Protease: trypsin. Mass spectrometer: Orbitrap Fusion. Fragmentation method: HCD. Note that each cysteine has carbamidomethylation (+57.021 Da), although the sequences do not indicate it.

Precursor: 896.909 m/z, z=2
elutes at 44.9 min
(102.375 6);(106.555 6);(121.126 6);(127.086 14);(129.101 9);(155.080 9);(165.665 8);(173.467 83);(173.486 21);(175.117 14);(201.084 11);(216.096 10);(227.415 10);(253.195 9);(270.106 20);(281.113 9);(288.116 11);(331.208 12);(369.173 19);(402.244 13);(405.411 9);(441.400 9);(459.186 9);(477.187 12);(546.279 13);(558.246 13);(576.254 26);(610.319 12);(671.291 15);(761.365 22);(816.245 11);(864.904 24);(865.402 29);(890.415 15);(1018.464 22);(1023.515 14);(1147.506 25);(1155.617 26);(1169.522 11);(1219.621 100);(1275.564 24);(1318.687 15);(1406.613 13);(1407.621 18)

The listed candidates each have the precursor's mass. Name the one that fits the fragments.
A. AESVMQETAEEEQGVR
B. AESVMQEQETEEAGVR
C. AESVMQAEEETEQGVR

Option: B; peptide: AESVMQEQETEEAGVR. Match counts for b and y ions: 8 for A, 11 for B and 7 for C.

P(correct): 99%
Ion assignments:
ion	m/z
y1	175.117
y3	331.208
y4	402.244
y7	761.365
y8	890.415
y9	1018.464
y10	1147.506
y11	1275.564
y12	1406.613
b2	201.084
b3	288.116
b3-H2O	270.106
b4-H2O	369.173
y12 iso1	1407.621